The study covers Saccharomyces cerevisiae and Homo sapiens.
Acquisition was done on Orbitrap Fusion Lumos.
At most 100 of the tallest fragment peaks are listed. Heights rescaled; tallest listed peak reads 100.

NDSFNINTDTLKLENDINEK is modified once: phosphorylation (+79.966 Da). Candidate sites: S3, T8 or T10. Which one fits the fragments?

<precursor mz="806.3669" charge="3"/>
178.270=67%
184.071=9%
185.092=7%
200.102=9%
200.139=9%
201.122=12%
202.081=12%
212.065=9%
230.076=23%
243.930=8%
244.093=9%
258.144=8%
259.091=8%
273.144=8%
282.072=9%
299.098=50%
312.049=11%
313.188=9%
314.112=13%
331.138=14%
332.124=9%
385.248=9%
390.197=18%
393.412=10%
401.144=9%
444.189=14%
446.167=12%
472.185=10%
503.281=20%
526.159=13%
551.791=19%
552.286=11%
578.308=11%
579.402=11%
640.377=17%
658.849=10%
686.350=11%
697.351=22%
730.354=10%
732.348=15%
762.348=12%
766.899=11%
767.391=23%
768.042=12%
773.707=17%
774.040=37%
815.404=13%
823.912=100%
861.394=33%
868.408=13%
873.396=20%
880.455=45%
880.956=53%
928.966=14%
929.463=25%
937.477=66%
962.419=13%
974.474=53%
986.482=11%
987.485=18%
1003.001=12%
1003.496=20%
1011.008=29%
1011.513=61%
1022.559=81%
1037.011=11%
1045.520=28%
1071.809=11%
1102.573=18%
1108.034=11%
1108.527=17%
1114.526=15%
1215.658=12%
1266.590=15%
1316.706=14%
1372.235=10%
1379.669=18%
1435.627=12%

The modification is on S3: NDS[Phospho]FNINTDTLKLENDINEK. y14++ at 823.912, y15++ at 880.455 and y16++ at 937.477 can be matched with the modification on S3, but not with it on T8. y14++ at 823.912, y15++ at 880.455 and y16++ at 937.477 will fit S3 but will not fit T10.

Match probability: 99%
Annotated peaks:
202.081	a2+
212.065	b2-H2O+
230.076	b2+
244.093	internal EN
258.144	y2-H2O+
299.098	b3-H3PO4+
390.197	y3+
446.167	b4-H3PO4+
503.281	y4+
551.791	y9++
552.286	y9++ isotope
658.849	y11++
732.348	y6+
766.899	y13++
773.707	precursor-H3PO4+++
774.040	precursor-H3PO4+++ isotope
815.404	y14-NH3++
823.912	y14++
861.394	y7+
880.455	y15++
880.956	y15++ isotope
928.966	y16-NH3++
929.463	y16-NH3++ isotope
937.477	y16++
974.474	y8+
1011.008	y17++
1011.513	y17++ isotope
1045.520	y18-H3PO4++
1102.573	y9+
1215.658	y10+
1316.706	y11+